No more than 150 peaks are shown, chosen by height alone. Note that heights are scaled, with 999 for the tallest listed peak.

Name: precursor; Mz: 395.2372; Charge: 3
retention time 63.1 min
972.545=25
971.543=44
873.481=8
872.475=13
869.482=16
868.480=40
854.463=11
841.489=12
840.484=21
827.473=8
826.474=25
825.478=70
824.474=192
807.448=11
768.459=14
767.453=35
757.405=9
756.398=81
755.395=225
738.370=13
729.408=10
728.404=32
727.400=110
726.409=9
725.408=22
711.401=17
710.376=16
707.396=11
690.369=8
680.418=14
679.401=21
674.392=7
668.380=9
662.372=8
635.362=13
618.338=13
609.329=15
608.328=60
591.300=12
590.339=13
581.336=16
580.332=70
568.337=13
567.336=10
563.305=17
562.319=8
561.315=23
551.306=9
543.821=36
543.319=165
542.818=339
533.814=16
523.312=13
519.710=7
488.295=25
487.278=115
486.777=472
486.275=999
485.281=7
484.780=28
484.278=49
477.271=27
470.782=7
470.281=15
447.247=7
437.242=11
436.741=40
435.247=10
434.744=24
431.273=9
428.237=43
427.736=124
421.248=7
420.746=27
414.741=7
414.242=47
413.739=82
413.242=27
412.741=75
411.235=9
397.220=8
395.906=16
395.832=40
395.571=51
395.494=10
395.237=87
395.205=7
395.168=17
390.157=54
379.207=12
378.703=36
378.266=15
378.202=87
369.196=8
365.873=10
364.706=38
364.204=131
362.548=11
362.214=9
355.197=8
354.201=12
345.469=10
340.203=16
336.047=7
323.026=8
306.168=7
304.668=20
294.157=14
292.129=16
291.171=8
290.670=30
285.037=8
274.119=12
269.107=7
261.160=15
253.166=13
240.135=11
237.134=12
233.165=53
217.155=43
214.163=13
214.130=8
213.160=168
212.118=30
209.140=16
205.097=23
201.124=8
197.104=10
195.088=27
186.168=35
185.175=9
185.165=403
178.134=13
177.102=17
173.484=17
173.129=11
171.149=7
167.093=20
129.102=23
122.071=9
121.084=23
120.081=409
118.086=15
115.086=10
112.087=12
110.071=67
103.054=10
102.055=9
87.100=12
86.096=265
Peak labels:
y1: 118.086
y2: 217.155
y4: 411.235
y5: 567.336
y6: 680.418
y7: 767.453
y8: 824.474
y8^2+: 412.741
y9: 971.543
y9^2+: 486.275
y10^2+: 542.818
y10^3+: 362.214
b2: 213.160
b9^2+: 484.278
b10^2+: 533.814
y8-NH3: 807.448
y9-H2O^2+: 477.271
a2: 185.165
precursor^3+: 395.237
int. GH-CO: 167.093
int. SL-CO: 173.129
int. FG-CO: 177.102
int. GH: 195.088
int. SL: 201.124
int. FG: 205.097
int. HV-CO: 209.140
int. RG: 214.130
int. LF-CO: 233.165
int. HV: 237.134
int. LF: 261.160
int. FGS-H2O: 274.119
int. FGS: 292.129
int. GHV: 294.157
immonium L/I: 86.096
immonium H: 110.071
immonium R-NH3: 112.087
immonium F: 120.081
immonium L/I iso1: 87.100
immonium F iso1: 121.084
a2 iso1: 186.168
b2 iso1: 214.163
y10^3+ iso1: 362.548
precursor^3+ iso1: 395.571
precursor^3+ iso2: 395.906
y8^2+ iso1: 413.242
b9^2+ iso1: 484.780
b9^2+ iso2: 485.281
y9^2+ iso1: 486.777
y9^2+ iso2: 487.278
y10^2+ iso1: 543.319
y10^2+ iso2: 543.821
y7 iso1: 768.459
y8 iso1: 825.478
y8 iso2: 826.474
y8 iso3: 827.473
y9 iso1: 972.545
Leading candidate: VLFGSLRGHVV [confident]
Modifications: none; Formula: C55H90N16O13; Calculated monoisotopic mass: 1182.6873 Da; Error: +2.1 ppm; Intensity explained: 67%; Organism: Homo sapiens; Observed mass: 1182.690 Da

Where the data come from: The sample analysed here came from Homo sapiens. Conditions of this sample: run type: fraction series; strain: SK-N-MC expressing HLA-A*02:01; material: cells; health: Ewing sarcoma; treatment: interferon gamma; dose: 100 IU/mL; time: 24 h; extract: HLA class I peptides (bb7.2 immunoprecipitation); fraction: 4. Protease treatment was omitted before the peptides were measured. Instrument: Orbitrap Fusion; fragmentation: HCD.